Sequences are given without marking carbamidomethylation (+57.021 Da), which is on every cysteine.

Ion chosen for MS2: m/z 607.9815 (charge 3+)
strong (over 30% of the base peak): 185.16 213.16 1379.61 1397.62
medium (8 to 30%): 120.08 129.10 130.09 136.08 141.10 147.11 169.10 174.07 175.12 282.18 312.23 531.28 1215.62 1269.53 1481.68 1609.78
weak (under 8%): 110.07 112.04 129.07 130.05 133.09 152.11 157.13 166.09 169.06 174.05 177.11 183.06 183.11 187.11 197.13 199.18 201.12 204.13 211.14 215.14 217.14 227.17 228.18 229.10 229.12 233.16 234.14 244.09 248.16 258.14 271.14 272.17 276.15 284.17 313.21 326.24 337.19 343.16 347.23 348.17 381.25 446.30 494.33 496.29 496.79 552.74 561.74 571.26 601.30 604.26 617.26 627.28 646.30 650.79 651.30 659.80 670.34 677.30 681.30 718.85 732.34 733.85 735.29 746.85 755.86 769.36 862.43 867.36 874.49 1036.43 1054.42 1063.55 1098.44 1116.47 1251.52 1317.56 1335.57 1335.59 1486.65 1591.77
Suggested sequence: VIVLPAIFGDLDGPTEK + a calcium ion in place of two protons (+37.947 Da) (site open)
How sure: 90%
Other possibilities: none close
Explained peaks: 120.08: Imm-F; 129.10: y1-H2O; 130.09: y1-NH3; 141.10: internal PA-CO; 147.11: y1; 169.10: internal PA; 185.16: a2; 211.14: internal LP; 213.16: b2; 229.12: y4-NH3++; 258.14: y2-H2O; 276.15: y2; 282.18: internal LPA; 312.23: b3; 326.24: internal IVL; 381.25: internal VLPA; 531.28: y5; 646.30: y6; 650.79: y12++; 746.85: y14-H2O++; 755.86: y14++; 1063.55: b10; 1098.44: y10-H2O; 1379.61: y13-H2O; 1397.62: y13; 1591.77: y15-H2O; 1609.78: y15

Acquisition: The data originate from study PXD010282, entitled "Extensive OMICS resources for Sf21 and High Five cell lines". Species listed for the study: Spodoptera frugiperda and Trichoplusia ni. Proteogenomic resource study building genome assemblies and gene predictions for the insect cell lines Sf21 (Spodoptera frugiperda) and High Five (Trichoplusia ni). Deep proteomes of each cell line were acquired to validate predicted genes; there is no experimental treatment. Sample conditions: strain: Sf21; material: cells; extract: tryptic peptides, high pH reversed-phase prefractionated; method: MaxQuant Andromeda peak list, HCD FTMS. Proteins were cut into peptides with trypsin. Processing: isotope clusters collapsed and converted to charge 1; other peaks left as measured.